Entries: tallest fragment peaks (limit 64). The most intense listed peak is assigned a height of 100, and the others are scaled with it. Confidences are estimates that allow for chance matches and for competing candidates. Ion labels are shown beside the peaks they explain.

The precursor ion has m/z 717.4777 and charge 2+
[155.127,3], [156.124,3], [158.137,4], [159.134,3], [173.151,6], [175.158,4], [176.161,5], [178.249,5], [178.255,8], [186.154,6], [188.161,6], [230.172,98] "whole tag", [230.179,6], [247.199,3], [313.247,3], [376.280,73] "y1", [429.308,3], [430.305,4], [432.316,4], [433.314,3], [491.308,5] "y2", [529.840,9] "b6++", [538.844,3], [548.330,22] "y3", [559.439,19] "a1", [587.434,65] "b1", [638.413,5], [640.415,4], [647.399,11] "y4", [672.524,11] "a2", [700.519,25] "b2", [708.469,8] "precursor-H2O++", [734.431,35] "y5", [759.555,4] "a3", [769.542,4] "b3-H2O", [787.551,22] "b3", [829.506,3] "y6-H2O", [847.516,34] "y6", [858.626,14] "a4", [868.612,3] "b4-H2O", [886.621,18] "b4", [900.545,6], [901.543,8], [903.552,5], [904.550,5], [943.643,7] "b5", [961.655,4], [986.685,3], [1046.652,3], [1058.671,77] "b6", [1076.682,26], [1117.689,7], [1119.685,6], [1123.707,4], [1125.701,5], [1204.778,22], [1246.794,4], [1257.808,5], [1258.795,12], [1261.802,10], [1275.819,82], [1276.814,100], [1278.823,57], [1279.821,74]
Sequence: (tmt)-K(tmt)ISVGDK(tmt)
How sure: confident, 99%
PTMs: a TMT 6/10/11-plex tag on the N-terminus, a TMT 6/10/11-plex tag on K1 and a TMT 6/10/11-plex tag on K7
Chemical formula: C56[13C]12H119N12[15N]3O17
Error: +13.0 ppm
Explained intensity: 51%
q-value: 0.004
Source protein: DNA-directed RNA polymerase subunit beta (rpoB, B8G1V8)
Position in protein: 820-826
Species: Desulfitobacterium hafniense
Residues the ladder does not order: none

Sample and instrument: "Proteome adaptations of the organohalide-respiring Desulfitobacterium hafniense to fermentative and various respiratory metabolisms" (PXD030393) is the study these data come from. Organism: Desulfitobacterium hafniense DCB-2. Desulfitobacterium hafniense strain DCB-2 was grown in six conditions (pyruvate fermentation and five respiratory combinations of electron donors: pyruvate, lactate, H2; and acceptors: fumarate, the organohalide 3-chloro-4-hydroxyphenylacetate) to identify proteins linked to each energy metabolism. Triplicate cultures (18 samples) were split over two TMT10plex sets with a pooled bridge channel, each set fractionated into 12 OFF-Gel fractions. Recorded for this sample: strain: DCB-2; material: cells; extract: OFF-Gel peptide fraction; fraction: 11. Digest: trypsin. Precursors were fragmented using HCD; instrument: Orbitrap Fusion Lumos.